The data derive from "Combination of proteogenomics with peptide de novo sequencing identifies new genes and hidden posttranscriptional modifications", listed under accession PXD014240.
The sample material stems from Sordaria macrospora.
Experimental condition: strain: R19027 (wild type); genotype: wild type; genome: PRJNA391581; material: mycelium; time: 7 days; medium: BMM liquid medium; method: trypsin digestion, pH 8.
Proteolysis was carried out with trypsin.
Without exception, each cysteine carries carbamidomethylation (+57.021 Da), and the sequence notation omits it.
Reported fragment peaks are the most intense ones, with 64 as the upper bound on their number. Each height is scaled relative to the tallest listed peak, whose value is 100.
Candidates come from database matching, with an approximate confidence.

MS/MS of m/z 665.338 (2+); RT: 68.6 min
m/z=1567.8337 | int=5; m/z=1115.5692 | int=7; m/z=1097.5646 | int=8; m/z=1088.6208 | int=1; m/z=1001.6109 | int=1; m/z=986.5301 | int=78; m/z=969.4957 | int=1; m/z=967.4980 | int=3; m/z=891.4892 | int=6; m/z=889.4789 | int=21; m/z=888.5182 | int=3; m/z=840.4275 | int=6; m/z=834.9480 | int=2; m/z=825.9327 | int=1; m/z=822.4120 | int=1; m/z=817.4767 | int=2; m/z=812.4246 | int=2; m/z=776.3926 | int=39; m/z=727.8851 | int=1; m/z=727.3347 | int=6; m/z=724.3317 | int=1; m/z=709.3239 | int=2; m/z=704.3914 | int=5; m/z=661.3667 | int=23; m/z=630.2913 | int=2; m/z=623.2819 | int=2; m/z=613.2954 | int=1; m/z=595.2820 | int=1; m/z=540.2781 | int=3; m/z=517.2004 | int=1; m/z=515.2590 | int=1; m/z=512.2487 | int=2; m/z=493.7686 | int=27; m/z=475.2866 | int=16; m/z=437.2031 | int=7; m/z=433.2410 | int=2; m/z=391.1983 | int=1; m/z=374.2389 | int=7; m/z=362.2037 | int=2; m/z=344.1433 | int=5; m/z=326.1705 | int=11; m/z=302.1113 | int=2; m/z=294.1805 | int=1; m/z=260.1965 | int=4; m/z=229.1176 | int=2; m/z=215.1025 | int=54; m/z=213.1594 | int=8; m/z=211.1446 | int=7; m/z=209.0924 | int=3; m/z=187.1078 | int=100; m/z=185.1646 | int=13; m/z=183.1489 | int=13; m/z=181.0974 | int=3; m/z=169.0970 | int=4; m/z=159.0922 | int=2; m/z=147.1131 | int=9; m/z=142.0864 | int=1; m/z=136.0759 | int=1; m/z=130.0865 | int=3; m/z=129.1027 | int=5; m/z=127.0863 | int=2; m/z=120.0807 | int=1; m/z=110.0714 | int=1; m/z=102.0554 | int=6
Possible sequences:
  DVEPLDWTNIK, 99%
Calculated mass: 1328.6612 Da
Share of listed intensity explained: 81%
Cleavages seen: 9 of 10
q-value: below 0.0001
Order not shown by the fragments: D1-V2
Interpreted peaks:
m/z=1567.8337 | int=5 | label=?; m/z=1115.5692 | int=7 | label=y9; m/z=1097.5646 | int=8 | label=y9-H2O; m/z=1088.6208 | int=1 | label=?; m/z=1001.6109 | int=1 | label=?; m/z=986.5301 | int=78 | label=y8; m/z=969.4957 | int=1 | label=y8-NH3; m/z=967.4980 | int=3 | label=?; m/z=891.4892 | int=6 | label=?; m/z=889.4789 | int=21 | label=y7; m/z=888.5182 | int=3 | label=?; m/z=840.4275 | int=6 | label=?; m/z=834.9480 | int=2 | label=?; m/z=825.9327 | int=1 | label=?; m/z=822.4120 | int=1 | label=?; m/z=817.4767 | int=2 | label=?; m/z=812.4246 | int=2 | label=?; m/z=776.3926 | int=39 | label=y6; m/z=727.8851 | int=1 | label=?; m/z=727.3347 | int=6 | label=?; m/z=724.3317 | int=1 | label=?; m/z=709.3239 | int=2 | label=?; m/z=704.3914 | int=5 | label=?; m/z=661.3667 | int=23 | label=y5; m/z=630.2913 | int=2 | label=?; m/z=623.2819 | int=2 | label=?; m/z=613.2954 | int=1 | label=int PLDWT; m/z=595.2820 | int=1 | label=?; m/z=540.2781 | int=3 | label=?; m/z=517.2004 | int=1 | label=int DWTN; m/z=515.2590 | int=1 | label=int WTNI; m/z=512.2487 | int=2 | label=int PLDW; m/z=493.7686 | int=27 | label=y8++; m/z=475.2866 | int=16 | label=y4; m/z=437.2031 | int=7 | label=?; m/z=433.2410 | int=2 | label=?; m/z=391.1983 | int=1 | label=?; m/z=374.2389 | int=7 | label=y3; m/z=362.2037 | int=2 | label=?; m/z=344.1433 | int=5 | label=b3; m/z=326.1705 | int=11 | label=int VEP; m/z=302.1113 | int=2 | label=int DW; m/z=294.1805 | int=1 | label=?; m/z=260.1965 | int=4 | label=y2; m/z=229.1176 | int=2 | label=int VE; m/z=215.1025 | int=54 | label=b2; m/z=213.1594 | int=8 | label=?; m/z=211.1446 | int=7 | label=int PL; m/z=209.0924 | int=3 | label=?; m/z=187.1078 | int=100 | label=a2; m/z=185.1646 | int=13 | label=?; m/z=183.1489 | int=13 | label=int PL-CO; m/z=181.0974 | int=3 | label=?; m/z=169.0970 | int=4 | label=?; m/z=159.0922 | int=2 | label=W immonium; m/z=147.1131 | int=9 | label=y1; m/z=142.0864 | int=1 | label=?; m/z=136.0759 | int=1 | label=?; m/z=130.0865 | int=3 | label=y1-NH3; m/z=129.1027 | int=5 | label=y1-H2O; m/z=127.0863 | int=2 | label=?; m/z=120.0807 | int=1 | label=?; m/z=110.0714 | int=1 | label=?; m/z=102.0554 | int=6 | label=E immonium
Another precursor seems to contribute: LVLTLGGDHSIAIGTIAGSAK [z=3] - b2 at 213.1594; y4 at 362.2037; y5 at 433.2410; y8 at 704.3914; y9 at 817.4767; y10 at 888.5182; y17 at 1567.8337